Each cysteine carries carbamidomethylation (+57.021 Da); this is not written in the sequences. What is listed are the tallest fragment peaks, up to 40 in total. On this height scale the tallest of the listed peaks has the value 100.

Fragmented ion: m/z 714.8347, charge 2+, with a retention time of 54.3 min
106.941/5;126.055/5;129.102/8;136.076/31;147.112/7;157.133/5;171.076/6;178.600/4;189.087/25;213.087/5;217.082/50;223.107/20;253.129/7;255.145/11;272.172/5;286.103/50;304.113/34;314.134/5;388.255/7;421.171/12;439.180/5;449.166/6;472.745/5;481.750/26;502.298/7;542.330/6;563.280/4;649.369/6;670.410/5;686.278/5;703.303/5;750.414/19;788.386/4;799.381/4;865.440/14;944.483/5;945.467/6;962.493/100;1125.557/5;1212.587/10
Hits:
* SESYPDTFNGALK: 99%
PTMs: none | Bonds covered: 9 of 12 | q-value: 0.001 | From protein: Flavodoxin (PBR_2474, D8DZB4) | Location: 88-100 | Protein's organism: Segatella baroniae | Residues the ladder does not order: S1-E2, G10-L12
Annotation:
y1: 147.112
y4: 388.255
y5: 502.298
y6: 649.369
y7: 750.414
y8: 865.440
y9: 962.493
y9^2: 481.750
y10: 1125.557
y10^2: 563.280
y11: 1212.587
b2: 217.082
b3: 304.113
y1-18: 129.102
y9-18: 944.483
y9-17: 945.467
y9-18^2: 472.745
b3-18: 286.103
b4-18: 449.166
a2: 189.087
internal-PD: 213.087
internal-PDT: 314.134
imm Y: 136.076

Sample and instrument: Biological source: Segatella baroniae B14. Sample details: strain: B14; material: cells; medium: M2-B. Digested with trypsin. MS instrument: Q Exactive HF | fragmentation: HCD.